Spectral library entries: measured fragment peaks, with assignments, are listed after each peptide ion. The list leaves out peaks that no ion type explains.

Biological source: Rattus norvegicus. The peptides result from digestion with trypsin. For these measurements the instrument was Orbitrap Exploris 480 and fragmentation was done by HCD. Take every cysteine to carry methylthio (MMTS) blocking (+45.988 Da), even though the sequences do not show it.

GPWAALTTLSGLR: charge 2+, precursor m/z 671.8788
127.087;42.4 (a2)
155.081;41.8 (b2)
159.092;51.1 (W immonium)
175.119;32.2 (y1)
341.161;46.7 (b3)
384.201;19.4 (a4)
412.195;32.2 (b4)
432.257;16.2 (y4)
455.242;16.5 (a5)
483.233;26.0 (b5)
596.322;12.3 (b6)
646.388;30.9 (y6)
663.365;13.3 (precursor-NH3^2)
747.435;90.0 (y7)
860.518;100.0 (y8)
931.559;95.7 (y9)
1002.596;77.6 (y10)
1188.677;38.6 (y11)
Confidence: 99%

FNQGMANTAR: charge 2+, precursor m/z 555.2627
120.081;95.2 (F immonium)
175.119;14.0 (y1)
186.087;9.5 (int. QG)
234.122;7.3 (a2)
243.108;11.8 (int. NQ)
245.094;15.7 (b2-NH3)
246.157;5.7 (y2)
262.118;28.3 (b2)
347.202;9.3 (y3)
373.149;8.3 (b3-NH3)
390.179;6.1 (b3)
415.700;22.4 (y8-H2O^2)
430.174;9.1 (b4-NH3)
444.221;4.2 (y4-NH3)
461.245;16.8 (y4)
515.260;6.7 (y5-NH3)
532.284;52.0 (y5)
546.752;6.6 (precursor-NH3^2)
663.326;26.9 (y6)
720.344;100.0 (y7)
831.380;15.5 (y8-NH3)
848.404;55.8 (y8)
945.433;4.2 (y9-NH3)
962.444;10.6 (y9)
Confidence: 99%

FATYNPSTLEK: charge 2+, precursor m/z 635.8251
120.081;93.4 (F immonium)
129.102;20.9 (y1-H2O)
130.086;11.4 (y1-NH3)
136.076;21.0 (Y immonium)
147.113;26.1 (y1)
191.118;51.7 (a2)
219.113;52.2 (b2)
237.123;26.7 (int. TY-CO)
243.133;10.2 (int. LE)
265.119;10.6 (int. TY)
286.139;9.8 (int. PST)
302.150;14.3 (b3-H2O)
320.161;17.1 (b3)
553.283;7.7 (y10-H2O^2)
577.318;8.0 (y5)
626.812;9.9 (precursor-H2O^2)
674.370;100.0 (y6)
788.416;63.2 (y7)
951.476;34.5 (y8)
1052.526;45.0 (y9)
1123.569;14.9 (y10)
Confidence: 90%

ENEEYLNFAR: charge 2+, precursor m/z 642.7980
120.081;45.7 (F immonium)
136.076;46.9 (Y immonium)
175.119;45.7 (y1)
226.083;30.5 (b2-H2O)
244.093;22.7 (b2)
246.156;16.2 (y2)
355.124;23.9 (b3-H2O)
373.135;11.0 (b3)
393.224;18.0 (y3)
448.216;18.5 (y7-NH3^2)
507.266;60.6 (y4)
620.358;73.8 (y5)
783.415;100.0 (y6)
912.457;55.6 (y7)
1041.504;44.2 (y8)
Confidence: 99%